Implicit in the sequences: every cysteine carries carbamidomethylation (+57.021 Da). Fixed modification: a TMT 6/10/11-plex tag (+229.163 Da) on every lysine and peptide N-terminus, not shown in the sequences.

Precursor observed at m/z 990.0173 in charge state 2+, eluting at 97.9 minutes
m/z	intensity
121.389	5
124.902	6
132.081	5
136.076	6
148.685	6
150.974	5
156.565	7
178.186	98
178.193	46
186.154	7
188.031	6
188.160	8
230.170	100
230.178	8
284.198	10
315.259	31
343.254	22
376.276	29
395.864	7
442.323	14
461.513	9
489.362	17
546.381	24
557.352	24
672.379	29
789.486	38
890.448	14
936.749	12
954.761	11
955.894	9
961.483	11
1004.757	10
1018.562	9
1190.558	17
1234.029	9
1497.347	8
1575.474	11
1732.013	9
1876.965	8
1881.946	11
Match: IVDDW[+31.9898]ANDGWGLK
Confidence: 90%
Other possibilities: n/a
Modifications: dioxidation on W5; Calculated monoisotopic mass: 1978.0202 Da; Precursor error: -0.1 ppm; Intensity explained: 53%; Protein's organism: Homo sapiens; Observed mass: 1978.020 Da; Order not fixed by the main ion series: N7-D8, G9-W10
Labelled peaks: 230.170: cleaved tag, 315.259: a1, 343.254: b1, 376.276: y1, 442.323: b2, 489.362: y2, 546.381: y3, 557.352: b3, 672.379: b4, 789.486: y5, 890.448: b5, 961.483: b6, 1018.562: y7, 1190.558: b8

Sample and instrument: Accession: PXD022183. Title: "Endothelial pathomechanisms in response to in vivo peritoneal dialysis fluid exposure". Species sampled: Homo sapiens. Cleaved with trypsin. Tandem mass spectra were obtained on Q Exactive by means of HCD fragmentation.